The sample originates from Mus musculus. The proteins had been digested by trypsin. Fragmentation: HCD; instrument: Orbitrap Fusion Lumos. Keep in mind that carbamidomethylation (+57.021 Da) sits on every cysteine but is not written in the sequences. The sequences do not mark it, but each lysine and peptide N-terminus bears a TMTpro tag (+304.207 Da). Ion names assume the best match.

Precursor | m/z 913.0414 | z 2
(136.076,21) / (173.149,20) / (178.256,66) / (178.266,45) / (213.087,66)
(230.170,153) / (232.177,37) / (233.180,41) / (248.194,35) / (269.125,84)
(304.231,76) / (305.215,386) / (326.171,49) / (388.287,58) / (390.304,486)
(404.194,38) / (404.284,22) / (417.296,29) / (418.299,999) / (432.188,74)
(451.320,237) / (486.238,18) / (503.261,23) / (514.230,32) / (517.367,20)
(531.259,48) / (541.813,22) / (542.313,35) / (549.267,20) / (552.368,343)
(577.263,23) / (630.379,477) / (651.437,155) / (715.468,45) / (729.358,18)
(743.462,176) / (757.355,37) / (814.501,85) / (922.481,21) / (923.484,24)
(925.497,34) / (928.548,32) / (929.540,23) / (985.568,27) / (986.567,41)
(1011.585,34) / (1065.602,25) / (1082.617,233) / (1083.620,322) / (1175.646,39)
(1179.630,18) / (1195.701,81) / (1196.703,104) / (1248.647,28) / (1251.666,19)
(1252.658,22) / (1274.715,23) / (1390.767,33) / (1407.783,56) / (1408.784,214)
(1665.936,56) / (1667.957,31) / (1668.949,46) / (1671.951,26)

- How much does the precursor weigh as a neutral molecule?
  Multiplying (m/z − 1.00728) by 2 gives a neutral mass of 1824.068 Da.

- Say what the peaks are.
  y1 +K 451.32
y2 +T 552.37
y3 +V 651.44
y4 +Y 814.50
y5 +N 928.55
y6 +G 985.57
y7 +P 1082.62
y7++ 541.81
y8 +L 1195.70
y10 +PD 1407.78
b1 +L 418.30
b3 +PD 630.38
b4 +L 743.46
b7 +PGN 1011.59
y10-NH3 1390.77
a1 390.30
a4 715.47
int(PD) 213.09
int(PGN) 269.13
int(PDL) 326.17
int(PGNY) 432.19
int(PGNYV) 531.26
Y immonium 136.08
intact tag 305.22
y8 isotope 1196.70

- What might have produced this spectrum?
  1. LPDLPGNYVTK	very strong

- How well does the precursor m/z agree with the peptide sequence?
  Referenced to the computed m/z of 913.0394, the error is +2.2 ppm.

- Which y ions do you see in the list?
  y1, y2, y3, y4, y5, y6, y7, y8 and y10.

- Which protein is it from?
  Pregnancy zone protein (Pzp, Q61838), residues 1323 to 1333.